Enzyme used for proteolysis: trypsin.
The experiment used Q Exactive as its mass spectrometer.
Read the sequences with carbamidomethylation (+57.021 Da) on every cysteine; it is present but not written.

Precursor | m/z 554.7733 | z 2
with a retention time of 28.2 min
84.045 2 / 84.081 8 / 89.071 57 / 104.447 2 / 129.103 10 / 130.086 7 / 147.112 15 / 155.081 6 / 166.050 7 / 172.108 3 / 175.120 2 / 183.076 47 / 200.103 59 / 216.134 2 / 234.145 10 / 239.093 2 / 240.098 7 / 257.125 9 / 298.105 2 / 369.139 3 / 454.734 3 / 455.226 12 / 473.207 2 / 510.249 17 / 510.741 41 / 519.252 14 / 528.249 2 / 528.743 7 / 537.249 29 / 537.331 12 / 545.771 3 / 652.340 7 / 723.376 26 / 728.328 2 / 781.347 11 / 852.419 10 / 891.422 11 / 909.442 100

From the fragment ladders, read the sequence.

Precursor at m/z 554.7733 and 2+, hence neutral mass 1107.532 Da.

y series (read from the C-terminus; start 19.018, water plus a proton):
y1 147.112: +128.094 = K
y2 234.145: +87.033 = S
y? 652.340: +418.195 = a gap, not read here
y? 723.376: +71.036 = A
y? 852.419: +129.043 = E
y? 909.442: +57.023 = G
The whole peptide (MH+) lies 199.10 above the last y ion, matching perhaps A + Q (order unknown)

b series (read from the N-terminus; start 1.007, a proton):
b2 200.103: +199.096 = perhaps A + Q (order unknown)
b3 257.125: +57.022 = G
b? 728.328: +471.203 = a gap, not read here
How far from the last b ion to MH+ minus water? 362.20 = a gap, not read here

Across the two ladders, b 728.328 to the complement of y 652.340: 271.12 = perhaps D + R (order unknown)
Across the two ladders, b 728.328 to the complement of y 234.145: 147.07 = F

Putting the steps together: [gap 199.096]GEA[gap 271.12]FSK. This is not a full sequence.

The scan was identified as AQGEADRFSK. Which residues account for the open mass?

The gap of 199.096 is AQ, calculated 199.096.
The gap of 271.12 is DR, calculated 271.128.
Its calculated mass is 1107.531 Da, and the precursor gives 1107.532.

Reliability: very high, 99%
Labelled peaks:
909.442 → y8
200.103 → b2
183.076 → b2-NH3
510.741 → y9-NH3(2+)
723.376 → y6
510.249 → y9-H2O(2+)
147.112 → y1
519.252 → y9(2+)
455.226 → y8(2+)
891.422 → y8-H2O
852.419 → y7
129.103 → y1-H2O
234.145 → y2
257.125 → b3
84.081 → K-NH3 immonium
240.098 → b3-NH3
130.086 → y1-NH3
652.340 → y5
172.108 → a2
545.771 → precursor-H2O(2+)
369.139 → b4-NH3
216.134 → y2-H2O
728.328 → b7
473.207 → b9-NH3(2+)
84.045 → E-H2O immonium